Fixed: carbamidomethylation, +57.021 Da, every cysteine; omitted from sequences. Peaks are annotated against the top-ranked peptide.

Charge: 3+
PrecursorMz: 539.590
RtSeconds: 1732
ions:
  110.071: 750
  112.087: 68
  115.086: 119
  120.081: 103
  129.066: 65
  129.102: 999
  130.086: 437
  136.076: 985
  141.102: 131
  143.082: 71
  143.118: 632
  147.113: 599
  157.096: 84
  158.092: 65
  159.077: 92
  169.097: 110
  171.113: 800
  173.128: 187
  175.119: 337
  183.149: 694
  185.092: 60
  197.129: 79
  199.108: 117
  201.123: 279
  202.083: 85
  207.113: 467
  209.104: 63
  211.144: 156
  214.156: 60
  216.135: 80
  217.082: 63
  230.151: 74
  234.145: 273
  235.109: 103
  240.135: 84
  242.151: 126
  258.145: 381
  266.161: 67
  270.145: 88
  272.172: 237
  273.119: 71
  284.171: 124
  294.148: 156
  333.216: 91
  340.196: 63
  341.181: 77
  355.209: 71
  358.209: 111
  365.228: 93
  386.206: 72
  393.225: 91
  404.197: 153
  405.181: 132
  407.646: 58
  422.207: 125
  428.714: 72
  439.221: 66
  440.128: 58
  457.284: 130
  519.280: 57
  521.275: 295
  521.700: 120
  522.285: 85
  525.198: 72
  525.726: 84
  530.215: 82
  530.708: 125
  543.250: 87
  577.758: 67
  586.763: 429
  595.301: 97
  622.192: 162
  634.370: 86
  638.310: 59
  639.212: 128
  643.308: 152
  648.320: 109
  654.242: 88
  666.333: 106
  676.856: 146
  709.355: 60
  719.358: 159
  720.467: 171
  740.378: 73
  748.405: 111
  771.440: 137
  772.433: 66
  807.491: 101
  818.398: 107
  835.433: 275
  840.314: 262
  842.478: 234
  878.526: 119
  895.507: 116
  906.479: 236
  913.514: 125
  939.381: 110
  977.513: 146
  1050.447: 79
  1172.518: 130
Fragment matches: imm(H) (110.07); y1-H2O (129.10); y1-NH3 (130.09); imm(Y) (136.08); y1 (147.11); internal SGG (202.08); a2 (207.11); y2-H2O (216.14); y2 (234.15); b2 (235.11); internal ISG-H2O (240.14); internal ISG (258.15); y3 (333.22); y8++ (428.71); y5 (519.28); y11++ (543.25); y12-H2O++ (577.76); y12++ (586.76); y13++ (643.31); y6 (648.32); y7 (719.36); y12 (1172.52)
Leading candidate: YAPISGGDHAEADVSK
Confidence: 99%
Elemental formula: C69H105N19O26; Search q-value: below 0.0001; From protein: Tenascin (TNC, G1TW43)
Looks chimeric with: VAASNIVQM[Oxidation]K, 2+, precursor 538.79. Ions: b2 (171.11); b3 (242.15); y2 (294.15); y3 (422.21); y4 (521.28); y6 (748.41); y7 (835.43); y8 (906.48); y9 (977.51)

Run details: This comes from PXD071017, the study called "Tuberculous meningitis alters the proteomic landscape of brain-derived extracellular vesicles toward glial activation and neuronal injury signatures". Sample from Oryctolagus cuniculus. Brain tissue EVs isolated by differential centrifugation and size exclusion chromatography; SDS solubilization, trypsin/LysC digestion, C18 desalting; nanoLC-MS/MS on Orbitrap Exploris 240, 110 min gradient, label-free. Proteolytic enzyme: trypsin. MS used: Orbitrap Exploris 240.